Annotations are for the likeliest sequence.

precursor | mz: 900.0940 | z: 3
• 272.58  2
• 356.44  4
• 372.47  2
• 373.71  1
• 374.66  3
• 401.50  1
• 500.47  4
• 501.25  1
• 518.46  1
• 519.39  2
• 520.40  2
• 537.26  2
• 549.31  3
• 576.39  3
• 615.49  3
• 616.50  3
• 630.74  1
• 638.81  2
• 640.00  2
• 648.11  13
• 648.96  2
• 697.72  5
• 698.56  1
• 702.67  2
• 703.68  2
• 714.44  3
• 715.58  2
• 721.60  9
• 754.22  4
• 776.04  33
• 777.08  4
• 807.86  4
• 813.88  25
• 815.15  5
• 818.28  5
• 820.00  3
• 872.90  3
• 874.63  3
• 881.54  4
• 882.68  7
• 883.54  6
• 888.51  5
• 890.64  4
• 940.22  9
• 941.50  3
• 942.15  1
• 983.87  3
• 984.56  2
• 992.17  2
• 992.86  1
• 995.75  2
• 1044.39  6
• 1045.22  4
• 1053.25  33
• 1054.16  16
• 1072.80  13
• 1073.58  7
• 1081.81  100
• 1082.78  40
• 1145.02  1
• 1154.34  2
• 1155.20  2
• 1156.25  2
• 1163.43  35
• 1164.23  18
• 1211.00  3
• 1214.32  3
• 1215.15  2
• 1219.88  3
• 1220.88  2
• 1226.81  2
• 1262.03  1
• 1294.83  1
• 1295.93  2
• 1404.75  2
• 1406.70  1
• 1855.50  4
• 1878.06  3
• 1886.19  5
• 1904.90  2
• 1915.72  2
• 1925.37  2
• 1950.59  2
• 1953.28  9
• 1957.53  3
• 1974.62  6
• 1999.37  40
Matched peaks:
y4: 500.47
y5 +D: 615.49
y6 +V: 714.44
y8 +NL: 941.50
y11++ +N(deam)HT: 648.11
y13++ +LV: 754.22
y14++ +E: 818.28
y16++ +NE: 940.22
y18++ +PE: 1053.25
y19++ +G: 1081.81
y19+++: 721.60
y20++ +Y: 1163.43
y20+++: 776.04
y21++ +L: 1219.88
y21+++: 813.88
b21++: 1214.32
y11-H2O++: 638.81
y19-H2O++: 1072.80
b5-H2O: 576.39
b14-H2O++: 820.00
Matches:
#1 EMLYGPENEELVN(deam)HTNLVDVEPR, probability 60%
#2 EMLYGPENEELVNHTN(deam)LVDVEPR, probability 30%
The doubt is over which residue is modified.
From protein: NAD(P)H-quinone oxidoreductase chain 4-1 (ndhD1, P32421); Protein's organism: Synechocystis sp.

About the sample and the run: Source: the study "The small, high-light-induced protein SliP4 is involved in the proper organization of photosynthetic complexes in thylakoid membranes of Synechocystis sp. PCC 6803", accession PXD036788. The sample was obtained from Synechocystis sp. PCC 6803. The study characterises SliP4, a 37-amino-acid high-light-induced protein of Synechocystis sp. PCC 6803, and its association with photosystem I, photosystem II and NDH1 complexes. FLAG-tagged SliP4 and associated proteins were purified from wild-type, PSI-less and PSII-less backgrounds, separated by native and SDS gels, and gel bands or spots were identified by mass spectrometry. The proteins were cleaved with trypsin. Mass spectrometer used: LTQ Orbitrap Velos. MS2 resolution: low (0.5 m/z tolerance).